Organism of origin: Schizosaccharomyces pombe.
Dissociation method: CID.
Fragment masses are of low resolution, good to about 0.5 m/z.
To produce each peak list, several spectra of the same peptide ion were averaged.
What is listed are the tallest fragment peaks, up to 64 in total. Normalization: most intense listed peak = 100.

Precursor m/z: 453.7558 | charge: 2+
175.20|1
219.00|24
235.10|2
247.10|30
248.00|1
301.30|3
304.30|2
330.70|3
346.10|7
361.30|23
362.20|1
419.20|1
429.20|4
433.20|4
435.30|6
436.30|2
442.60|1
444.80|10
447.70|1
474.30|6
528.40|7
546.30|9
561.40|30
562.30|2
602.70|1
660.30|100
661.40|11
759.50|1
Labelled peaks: 304.30: y2+; 361.30: y3+; 474.30: y4+; 561.40: y5+; 660.30: y6+; 330.70: y6++; 247.10: b2+; 346.10: b3+; 433.20: b4+; 546.30: b5+; 528.40: b5-H2O+; 219.00: a2+; 444.80: precursor-H2O++; 362.20: y3+ isotope; 562.30: y5+ isotope; 661.40: y6+ isotope
Match: FVVSLGER (0.99)
Theoretical neutral mass: 905.4971 Da; Protein's organism: Schizosaccharomyces pombe; Stretches of unproven order: F1-V2, E7-R8